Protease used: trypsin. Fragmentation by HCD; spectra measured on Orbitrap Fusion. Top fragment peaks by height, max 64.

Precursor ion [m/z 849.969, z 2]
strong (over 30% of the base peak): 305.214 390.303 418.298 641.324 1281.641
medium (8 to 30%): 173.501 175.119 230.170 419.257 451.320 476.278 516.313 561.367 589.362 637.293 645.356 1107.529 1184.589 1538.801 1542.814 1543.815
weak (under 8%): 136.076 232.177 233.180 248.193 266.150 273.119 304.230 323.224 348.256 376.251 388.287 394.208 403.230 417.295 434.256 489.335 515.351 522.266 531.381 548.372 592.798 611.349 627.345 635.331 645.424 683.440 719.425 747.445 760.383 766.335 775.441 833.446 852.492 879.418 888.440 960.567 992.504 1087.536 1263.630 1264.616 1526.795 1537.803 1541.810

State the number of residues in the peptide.
Residue count: 12.

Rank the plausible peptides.
(tmtpro)-LPPAQQDEIIDR [firm, 99%]

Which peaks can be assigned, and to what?
y1	175.119
y3	403.230
y4	516.313
y5	645.356
y6	760.383
y7	888.440
y9	1087.536
y10	1184.589
y10++	592.798
y11	1281.641
y11++	641.324
b1	418.298
b2	515.351
b4	683.440
y2-NH3	273.119
y5-H2O	627.345
y11-H2O	1263.630
y11-NH3	1264.616
a1	390.303
PPA internal	266.150
PPAQ internal	394.208
PPAQQ internal	522.266
PPAQQD internal	637.293
tag ion	305.214

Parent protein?
Similar to human chromosome 1 open reading frame 198 (C19h1orf198, D3ZY47), residues 61 to 72.